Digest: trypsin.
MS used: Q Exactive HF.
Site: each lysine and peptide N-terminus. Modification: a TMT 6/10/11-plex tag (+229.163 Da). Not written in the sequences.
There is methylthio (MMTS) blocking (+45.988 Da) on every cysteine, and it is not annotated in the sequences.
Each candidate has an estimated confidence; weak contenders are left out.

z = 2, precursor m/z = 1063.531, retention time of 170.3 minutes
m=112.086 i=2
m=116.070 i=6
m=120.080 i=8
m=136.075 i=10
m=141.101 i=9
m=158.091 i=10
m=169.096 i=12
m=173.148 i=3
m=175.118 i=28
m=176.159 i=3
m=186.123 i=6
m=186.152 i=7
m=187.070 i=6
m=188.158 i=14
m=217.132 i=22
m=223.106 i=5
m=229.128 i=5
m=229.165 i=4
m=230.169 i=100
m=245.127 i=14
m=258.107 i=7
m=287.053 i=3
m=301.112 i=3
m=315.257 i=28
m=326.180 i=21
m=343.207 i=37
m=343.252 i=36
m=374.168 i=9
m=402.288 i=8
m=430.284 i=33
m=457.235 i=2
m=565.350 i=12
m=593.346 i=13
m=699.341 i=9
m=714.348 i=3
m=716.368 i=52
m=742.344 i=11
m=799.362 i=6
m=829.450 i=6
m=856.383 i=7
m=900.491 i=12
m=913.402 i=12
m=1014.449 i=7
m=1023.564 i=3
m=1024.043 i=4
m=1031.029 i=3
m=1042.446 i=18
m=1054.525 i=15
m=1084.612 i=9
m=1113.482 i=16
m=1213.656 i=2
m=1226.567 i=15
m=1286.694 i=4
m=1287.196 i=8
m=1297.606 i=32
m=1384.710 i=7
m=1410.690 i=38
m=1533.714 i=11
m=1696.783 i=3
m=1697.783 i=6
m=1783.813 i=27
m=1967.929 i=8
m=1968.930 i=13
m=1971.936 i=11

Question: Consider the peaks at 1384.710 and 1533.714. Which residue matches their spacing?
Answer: Between the peaks lies a gap of 149.004, matching cysteine (C) with methylthio (MMTS) blocking, for which the residue mass is 148.997.

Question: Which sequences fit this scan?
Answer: LSYCGGGEALAIPFEPAR 99%

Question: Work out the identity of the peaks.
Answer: imm(R-NH3) = 112.09; imm(F) = 120.08; imm(Y) = 136.08; PA-CO internal = 141.10; y1-NH3 = 158.09; PA internal = 169.10; y1 = 175.12; GE internal = 187.07; PF-CO internal = 217.13; y2-NH3 = 229.13; tag ion = 230.17; PF internal = 245.13; GEA internal = 258.11; GGGE internal = 301.11; a1 = 315.26; y3-NH3 = 326.18; y3 = 343.21; b1 = 343.25; PFE internal = 374.17; a2 = 402.29; b2 = 430.28; a3 = 565.35; b3 = 593.35; y6-NH3 = 699.34; a4 = 714.35; y6 = 716.37; b4 = 742.34; b5 = 799.36; y7 = 829.45; b6 = 856.38; y8 = 900.49; b7 = 913.40; a8 = 1014.45; b8 = 1042.45; parent-H2O 2+ = 1054.53; y10 = 1084.61; b9 = 1113.48; y11 = 1213.66; b10 = 1226.57; b11 = 1297.61; y14 = 1384.71; b12 = 1410.69; y15 = 1533.71; y16 = 1696.78; y16 iso1 = 1697.78; y17 = 1783.81

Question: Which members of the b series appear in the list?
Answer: b1, b2, b3, b4, b5, b6, b7, b8, b9, b10, b11 and b12.

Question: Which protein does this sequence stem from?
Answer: UPF0598 protein C8orf82 homolog (Q8VE95, Mus musculus), residues 129 to 146 (shared; other genes: 1).

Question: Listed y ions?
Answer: y1, y3, y6, y7, y8, y10, y11, y14, y15, y16 and y17.